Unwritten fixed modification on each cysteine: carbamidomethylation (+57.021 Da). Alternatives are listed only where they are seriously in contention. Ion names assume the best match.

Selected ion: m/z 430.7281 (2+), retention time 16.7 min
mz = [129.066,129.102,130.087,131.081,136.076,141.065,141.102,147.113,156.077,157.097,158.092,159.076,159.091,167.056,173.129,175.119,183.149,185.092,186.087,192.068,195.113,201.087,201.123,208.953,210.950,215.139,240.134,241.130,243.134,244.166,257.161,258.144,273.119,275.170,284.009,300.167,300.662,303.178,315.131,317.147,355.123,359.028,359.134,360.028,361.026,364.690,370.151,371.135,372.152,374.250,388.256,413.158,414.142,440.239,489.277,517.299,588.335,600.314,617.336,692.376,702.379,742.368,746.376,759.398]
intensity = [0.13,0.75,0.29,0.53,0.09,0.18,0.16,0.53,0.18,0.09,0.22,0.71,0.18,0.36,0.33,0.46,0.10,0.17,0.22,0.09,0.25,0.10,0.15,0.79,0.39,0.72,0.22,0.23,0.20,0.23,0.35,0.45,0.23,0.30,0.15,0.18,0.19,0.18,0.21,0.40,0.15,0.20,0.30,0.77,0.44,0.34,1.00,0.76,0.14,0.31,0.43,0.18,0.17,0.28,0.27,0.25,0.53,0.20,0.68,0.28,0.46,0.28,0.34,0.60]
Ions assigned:
  147.113 y1
  275.170 y2
  388.256 y3
  517.299 y4
  588.335 y5
  702.379 y6
  759.398 y7
  159.076 b2
  273.119 b3
  129.102 y1-H2O
  130.087 y1-NH3
  257.161 y2-H2O
  258.144 y2-NH3
  742.368 y7-NH3
  141.065 b2-H2O
  131.081 a2
  315.131 int(NAE)
  372.152 int(GNAE)
Shortlist: {"TGNAEIQK": "99%"}
Elemental formula: C35H61N11O14 | Theoretical neutral mass: 859.4399 Da | Error: +2.0 ppm | Cleavages seen: 7 of 7 | From protein: Plakophilin-1 (PKP1, Q13835) | Precursor neutral mass: 859.442 Da

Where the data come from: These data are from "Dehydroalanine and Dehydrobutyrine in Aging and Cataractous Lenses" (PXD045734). Sample: Homo sapiens. The sample: material: lens fiber cells; extract: urea-insoluble fraction; lens region: cortex. The proteins underwent trypsin digestion. The instrument was Q Exactive, and the fragmentation method was HCD.